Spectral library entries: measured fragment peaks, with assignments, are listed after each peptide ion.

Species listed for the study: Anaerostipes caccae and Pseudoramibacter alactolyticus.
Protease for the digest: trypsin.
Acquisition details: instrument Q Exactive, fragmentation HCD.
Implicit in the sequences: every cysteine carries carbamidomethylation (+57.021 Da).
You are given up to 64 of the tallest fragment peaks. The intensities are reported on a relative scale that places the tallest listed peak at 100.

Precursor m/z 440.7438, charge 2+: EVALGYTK
66.742 (2)
70.066 (14)
72.081 (26) (immonium V)
74.061 (3) (immonium T)
84.045 (6) (immonium E-H2O)
84.081 (15) (immonium K-NH3)
86.097 (100) (immonium L/I)
87.056 (6)
87.079 (2)
88.040 (2)
100.076 (2)
101.071 (4)
102.055 (7) (a_1)
104.053 (6)
110.072 (3)
115.050 (2)
129.102 (18) (y_1-H2O)
130.087 (9) (y_1-NH3)
132.077 (8)
136.076 (12) (immonium Y)
147.113 (15) (y_1)
156.102 (2)
157.134 (20) (int(AL-CO))
175.119 (4)
183.113 (39)
185.128 (10) (int(AL))
185.538 (2)
187.071 (2)
193.097 (4) (int(GY-CO))
201.124 (33) (a_2)
211.108 (6) (b_2-H2O)
221.091 (4) (int(GY))
226.082 (3)
229.118 (3) (b_2)
230.150 (3) (y_2-H2O)
238.082 (2)
242.150 (5) (int(ALG))
243.110 (3)
248.161 (25) (y_2)
276.135 (2)
282.144 (4) (b_3-H2O)
304.130 (3) (int(GYT-H2O))
318.111 (5)
322.140 (3) (int(GYT))
377.215 (3)
389.149 (2)
411.223 (4) (y_3)
450.234 (4) (y_4-H2O)
468.246 (38) (y_4)
476.242 (2)
577.292 (6)
581.329 (15) (y_5)
587.327 (2)
652.367 (22) (y_6)
705.384 (7)
738.933 (2)
Reliability: near certain

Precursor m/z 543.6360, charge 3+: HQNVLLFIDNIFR
120.081 (79) (immonium F)
129.101 (9)
148.529 (8)
154.770 (9)
175.119 (10) (y_1)
209.078 (12)
233.164 (16)
235.980 (11)
245.486 (13)
266.124 (14) (b_2)
322.190 (16) (y_2)
380.166 (17) (b_3)
469.197 (14)
479.234 (70) (b_4)
510.952 (15)
549.314 (49) (y_4)
575.321 (16)
592.321 (57) (b_5)
664.340 (100) (y_5)
705.405 (51) (b_6)
777.428 (49) (y_6)
818.558 (16)
924.480 (61) (y_7)
925.503 (33)
1037.569 (21) (y_8)
Reliability: near certain

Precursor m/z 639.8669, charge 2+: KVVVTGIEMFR
101.071 (8)
101.108 (9) (a_1)
102.055 (8) (immonium E)
104.053 (6) (immonium M)
110.072 (11)
115.087 (5)
120.081 (23) (immonium F)
129.066 (6)
129.102 (100)
130.086 (7)
136.076 (15)
143.117 (17)
147.113 (12)
157.134 (10)
158.093 (6) (y_1-NH3)
169.061 (11)
171.113 (10)
171.149 (6)
173.128 (7)
175.119 (11) (y_1)
183.113 (8)
183.149 (30)
185.129 (10)
185.165 (5)
186.088 (31)
187.144 (9)
199.144 (6)
200.176 (5) (a_2)
201.122 (14)
210.159 (7) (b_2-H2O)
215.139 (8)
228.170 (8) (b_2)
244.130 (15)
286.141 (5)
299.243 (6) (a_3)
312.154 (6)
327.240 (12) (b_3)
330.165 (7)
341.181 (8)
349.149 (9)
398.311 (6) (a_4)
426.305 (8) (b_4)
453.226 (7) (y_3)
590.349 (8)
636.331 (5)
688.833 (8)
732.381 (6)
744.428 (7)
745.384 (5)
752.373 (21) (y_6)
753.360 (5)
809.377 (5)
831.479 (9)
836.406 (10) (y_7-NH3)
853.424 (49) (y_7)
854.415 (14)
902.955 (5)
952.494 (39) (y_8)
953.485 (10)
1033.542 (5) (y_9-H2O)
1051.559 (69) (y_9)
1064.519 (6)
1093.606 (9)
1150.625 (21) (y_10)
Reliability: near certain

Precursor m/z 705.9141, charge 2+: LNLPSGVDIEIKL
110.071 (3)
120.081 (9)
129.102 (22)
136.076 (6)
183.113 (9)
183.149 (5)
185.092 (3) (int(PS))
200.140 (11) (a_2)
201.124 (3)
210.892 (3)
211.108 (10) (b_2-NH3)
228.134 (100) (b_2)
260.196 (11) (y_2)
313.187 (5)
325.191 (3)
341.180 (4) (int(PSGV))
341.218 (8) (b_3)
358.163 (4) (int(DIE))
438.195 (4)
456.207 (10) (int(PSGVD))
467.734 (2)
502.318 (3) (y_4)
535.803 (7) (y_10^2)
550.284 (3)
552.471 (3)
569.293 (6) (int(PSGVDI))
608.660 (3)
615.409 (3) (y_5)
680.325 (5)
698.331 (15)
783.413 (3)
811.417 (12)
939.501 (7)
973.548 (9) (y_9)
1052.591 (4) (y_10-H2O)
1070.609 (45) (y_10)
1183.661 (4)
Reliability: near certain